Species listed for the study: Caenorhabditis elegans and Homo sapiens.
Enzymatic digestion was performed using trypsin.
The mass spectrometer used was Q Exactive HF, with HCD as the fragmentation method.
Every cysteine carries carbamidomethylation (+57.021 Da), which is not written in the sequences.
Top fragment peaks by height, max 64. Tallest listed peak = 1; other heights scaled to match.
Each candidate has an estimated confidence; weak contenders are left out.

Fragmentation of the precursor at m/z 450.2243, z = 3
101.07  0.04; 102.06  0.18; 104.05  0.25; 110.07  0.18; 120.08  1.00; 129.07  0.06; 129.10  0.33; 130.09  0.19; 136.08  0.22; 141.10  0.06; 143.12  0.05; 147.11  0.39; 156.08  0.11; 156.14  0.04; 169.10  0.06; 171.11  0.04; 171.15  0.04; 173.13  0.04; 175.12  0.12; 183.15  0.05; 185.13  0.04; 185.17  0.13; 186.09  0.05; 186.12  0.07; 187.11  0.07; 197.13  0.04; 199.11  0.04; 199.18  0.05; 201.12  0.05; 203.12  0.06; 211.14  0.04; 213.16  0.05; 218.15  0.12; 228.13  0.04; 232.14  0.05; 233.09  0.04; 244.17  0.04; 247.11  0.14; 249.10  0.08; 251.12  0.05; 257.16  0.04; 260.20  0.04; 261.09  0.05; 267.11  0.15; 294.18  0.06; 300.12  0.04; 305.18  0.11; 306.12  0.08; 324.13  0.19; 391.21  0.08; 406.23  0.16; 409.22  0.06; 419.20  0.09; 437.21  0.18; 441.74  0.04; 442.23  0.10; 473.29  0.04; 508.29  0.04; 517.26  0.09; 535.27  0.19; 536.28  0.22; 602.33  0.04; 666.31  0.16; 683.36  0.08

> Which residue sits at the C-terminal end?
K (lysine).

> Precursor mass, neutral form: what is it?
Multiplying (m/z − 1.00728) by 3 gives a neutral mass of 1347.651 Da.

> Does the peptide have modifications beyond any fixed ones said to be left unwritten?
No, nothing to report.

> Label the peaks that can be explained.
y1 147.11
y2 218.15
y3 305.18
y4 406.23
y5 535.27
y6 666.31
b2 267.11
b3 324.13
b4 437.21
b5 536.28
b6 683.36
y1-H2O 129.10
y1-NH3 130.09
y2-NH3 201.12
y5-H2O 517.26
b2-H2O 249.10
b3-H2O 306.12
b4-H2O 419.20
a1 102.06
a4 409.22
a5 508.29
internal GL-CO 143.12
internal GL 171.11
internal LV-CO 185.17
internal LV 213.16
internal ME-CO 233.09
internal ME 261.09
M immonium 104.05
H immonium 110.07
F immonium 120.08

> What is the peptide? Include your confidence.
#1 EHGLVFMETSAK | 99%

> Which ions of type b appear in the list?
b2, b3, b4, b5 and b6.

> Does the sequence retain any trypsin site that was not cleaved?
None were missed.

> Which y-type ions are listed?
y1, y2, y3, y4, y5 and y6.